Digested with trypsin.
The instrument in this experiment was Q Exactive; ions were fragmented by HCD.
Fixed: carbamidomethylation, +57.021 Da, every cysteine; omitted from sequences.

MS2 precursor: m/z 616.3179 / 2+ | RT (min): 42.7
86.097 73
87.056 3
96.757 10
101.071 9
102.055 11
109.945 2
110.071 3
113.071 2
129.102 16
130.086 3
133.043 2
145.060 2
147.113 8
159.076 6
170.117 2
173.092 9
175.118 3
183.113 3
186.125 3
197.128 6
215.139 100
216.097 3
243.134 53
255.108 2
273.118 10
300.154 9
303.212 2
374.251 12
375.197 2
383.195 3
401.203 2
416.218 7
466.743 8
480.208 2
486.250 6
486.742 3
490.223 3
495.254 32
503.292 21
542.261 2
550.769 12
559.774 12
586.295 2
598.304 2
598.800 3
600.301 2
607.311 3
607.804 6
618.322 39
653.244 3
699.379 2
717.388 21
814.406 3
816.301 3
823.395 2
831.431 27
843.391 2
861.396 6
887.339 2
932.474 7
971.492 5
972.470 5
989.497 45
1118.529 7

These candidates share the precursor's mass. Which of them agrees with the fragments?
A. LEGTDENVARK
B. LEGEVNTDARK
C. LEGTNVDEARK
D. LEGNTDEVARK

Answer: C

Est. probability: 0.99
Explained peaks: 147.113 y1; 303.212 y2; 374.251 y3; 503.292 y4; 618.322 y5; 717.388 y6; 831.431 y7; 416.218 y7^2; 932.474 y8; 466.743 y8^2; 989.497 y9; 495.254 y9^2; 1118.529 y10; 559.774 y10^2; 243.134 b2; 300.154 b3; 401.203 b4; 129.102 y1-H2O; 130.086 y1-NH3; 600.301 y5-H2O; 699.379 y6-H2O; 814.406 y7-NH3; 971.492 y9-H2O; 972.470 y9-NH3; 486.250 y9-H2O^2; 486.742 y9-NH3^2; 550.769 y10-H2O^2; 383.195 b4-H2O; 215.139 a2; 607.311 precursor-H2O^2; 607.804 precursor-NH3^2; 159.076 int. GT; 216.097 int. TN; 255.108 int. GTN-H2O; 273.118 int. GTN; 86.097 immonium L/I; 87.056 immonium N; 102.055 immonium E